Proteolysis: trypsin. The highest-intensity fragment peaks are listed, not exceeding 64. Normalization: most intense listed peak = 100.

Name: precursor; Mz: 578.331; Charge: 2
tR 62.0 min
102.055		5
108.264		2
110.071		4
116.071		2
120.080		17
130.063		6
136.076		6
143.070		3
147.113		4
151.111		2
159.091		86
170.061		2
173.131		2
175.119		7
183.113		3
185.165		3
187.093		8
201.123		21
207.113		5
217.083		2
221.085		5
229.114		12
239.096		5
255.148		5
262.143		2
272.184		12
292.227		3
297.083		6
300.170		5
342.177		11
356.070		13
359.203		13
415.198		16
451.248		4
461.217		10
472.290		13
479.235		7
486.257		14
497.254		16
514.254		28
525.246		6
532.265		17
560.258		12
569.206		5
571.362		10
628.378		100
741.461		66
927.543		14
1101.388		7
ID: DLWLGVLPSR
How sure: 99%
Intensity explained: 58%; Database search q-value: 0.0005; Residues the ladder does not order: D1-L2, P8-S9
Peak labels:
102.055		5 n/a
108.264		2 n/a
110.071		4 n/a
116.071		2 n/a
120.080		17 n/a
130.063		6 n/a
136.076		6 n/a
143.070		3 n/a
147.113		4 n/a
151.111		2 n/a
159.091		86 Imm-W
170.061		2 n/a
173.131		2 n/a
175.119		7 y1
183.113		3 n/a
185.165		3 n/a
187.093		8 n/a
201.123		21 a2
207.113		5 n/a
217.083		2 n/a
221.085		5 n/a
229.114		12 n/a
239.096		5 n/a
255.148		5 n/a
262.143		2 n/a
272.184		12 n/a
292.227		3 n/a
297.083		6 n/a
300.170		5 internal-LW
342.177		11 y3-NH3
356.070		13 n/a
359.203		13 y3
415.198		16 b3
451.248		4 n/a
461.217		10 n/a
472.290		13 y4
479.235		7 n/a
486.257		14 n/a
497.254		16 n/a
514.254		28 n/a
525.246		6 n/a
532.265		17 n/a
560.258		12 n/a
569.206		5 n/a
571.362		10 y5
628.378		100 y6
741.461		66 y7
927.543		14 y8
1101.388		7 n/a